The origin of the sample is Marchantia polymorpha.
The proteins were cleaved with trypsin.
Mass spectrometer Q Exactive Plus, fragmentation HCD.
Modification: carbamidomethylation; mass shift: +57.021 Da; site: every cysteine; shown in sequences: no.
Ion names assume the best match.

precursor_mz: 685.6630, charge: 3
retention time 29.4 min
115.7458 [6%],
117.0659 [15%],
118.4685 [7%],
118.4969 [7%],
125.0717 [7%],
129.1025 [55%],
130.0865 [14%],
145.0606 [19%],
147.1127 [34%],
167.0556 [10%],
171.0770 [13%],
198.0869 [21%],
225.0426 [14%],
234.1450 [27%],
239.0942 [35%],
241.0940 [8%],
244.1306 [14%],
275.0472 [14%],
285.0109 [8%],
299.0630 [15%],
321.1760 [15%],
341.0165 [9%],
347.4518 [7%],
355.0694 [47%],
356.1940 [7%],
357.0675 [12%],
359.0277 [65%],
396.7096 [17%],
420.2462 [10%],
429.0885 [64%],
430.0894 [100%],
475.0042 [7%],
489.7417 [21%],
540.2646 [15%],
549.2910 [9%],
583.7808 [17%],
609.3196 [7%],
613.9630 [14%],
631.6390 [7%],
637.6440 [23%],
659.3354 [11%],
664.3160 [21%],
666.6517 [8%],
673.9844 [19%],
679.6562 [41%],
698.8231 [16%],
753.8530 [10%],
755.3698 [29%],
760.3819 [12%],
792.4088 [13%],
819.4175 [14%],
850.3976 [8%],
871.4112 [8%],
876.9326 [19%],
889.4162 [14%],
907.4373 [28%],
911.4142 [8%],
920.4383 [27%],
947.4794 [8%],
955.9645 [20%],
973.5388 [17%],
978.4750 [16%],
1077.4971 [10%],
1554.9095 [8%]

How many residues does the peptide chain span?
Its length is 20 residues.

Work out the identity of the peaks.
147.1127: y1 +K, 234.1450: y2 +S, 321.1760: y3 +S, 420.2462: y4 +V, 549.2910: y5 +E, 664.3160: y6 +D, 792.4088: y7 +K, 396.7096: y7++, 907.4373: y8 +D, 978.4750: y9 +A, 489.7417: y9++, 540.2646: y10++ +T, 583.7808: y11++ +S, 698.8231: y13++ +TE, 755.3698: y14++ +L, 819.4175: y15++ +K, 876.9326: y16++ +D, 920.4383: y17++ +S, 613.9630: y17+++, 955.9645: y18++ +A, 637.6440: y18+++, 666.6517: y19+++ +S, 145.0606: b2 +GS, 659.3354: b7, 760.3819: b8 +T, 889.4162: b9 +E, 1077.4971: b11 +ST, 753.8530: b15++, 911.4142: b18++ +EVS, 129.1025: y1-H2O, 130.0865: y1-NH3, 198.0869: b3-H2O, 871.4112: b9-H2O, 117.0659: a2, 679.6562: parent-H2O+++, 244.1306: int DK

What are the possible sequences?
GSASDKLTESTADKDEVSSK
Assignment confidence: 0.99